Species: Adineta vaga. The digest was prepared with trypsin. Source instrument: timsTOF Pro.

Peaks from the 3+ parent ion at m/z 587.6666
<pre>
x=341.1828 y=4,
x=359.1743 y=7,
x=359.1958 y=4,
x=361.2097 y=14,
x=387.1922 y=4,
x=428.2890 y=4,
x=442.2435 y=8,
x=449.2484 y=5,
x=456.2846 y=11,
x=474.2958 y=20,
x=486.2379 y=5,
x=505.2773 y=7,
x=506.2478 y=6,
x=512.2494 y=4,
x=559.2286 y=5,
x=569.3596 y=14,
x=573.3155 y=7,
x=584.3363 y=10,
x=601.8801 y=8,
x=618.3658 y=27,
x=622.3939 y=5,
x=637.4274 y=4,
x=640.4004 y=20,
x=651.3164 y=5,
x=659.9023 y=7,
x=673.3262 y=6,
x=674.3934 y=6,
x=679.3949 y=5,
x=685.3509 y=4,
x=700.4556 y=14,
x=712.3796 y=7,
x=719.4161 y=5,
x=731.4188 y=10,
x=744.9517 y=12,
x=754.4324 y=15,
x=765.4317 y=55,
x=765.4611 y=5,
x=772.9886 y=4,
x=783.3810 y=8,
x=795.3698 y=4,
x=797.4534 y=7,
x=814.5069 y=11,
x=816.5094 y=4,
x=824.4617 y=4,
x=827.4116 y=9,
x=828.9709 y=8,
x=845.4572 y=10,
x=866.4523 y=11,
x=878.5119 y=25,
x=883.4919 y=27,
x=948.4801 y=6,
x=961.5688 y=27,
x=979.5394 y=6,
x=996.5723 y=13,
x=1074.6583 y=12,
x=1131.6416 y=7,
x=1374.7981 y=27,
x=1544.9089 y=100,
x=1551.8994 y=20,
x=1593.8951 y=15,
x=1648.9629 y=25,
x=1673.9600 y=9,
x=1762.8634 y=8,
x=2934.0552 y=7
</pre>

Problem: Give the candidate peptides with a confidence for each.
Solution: SEGLGDKLFNILIDVK
ID confidence: 0.99

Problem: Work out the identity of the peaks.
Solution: {"y3 +DVK": 361.21, "y4 +I": 474.30, "y6 +IL": 700.46, "y7 +N": 814.51, "y8 +F": 961.57, "y9 +L": 1074.66, "y10^2 +K": 601.88, "y12 +GD": 1374.80, "y14 +GL": 1544.91, "y15 +E": 1673.96, "b4": 387.19, "b6 +GD": 559.23, "y4-18": 456.28, "y5-18": 569.36, "y12-17^2": 679.39, "y15-17^2": 828.97, "b8-17": 783.38, "a4": 359.20}
Probably mixed in: KLDVLANELFINMLK (3+, m/z 587.67): y5 618.37, b6 640.40, y6 765.43, b8 883.49, b9 996.57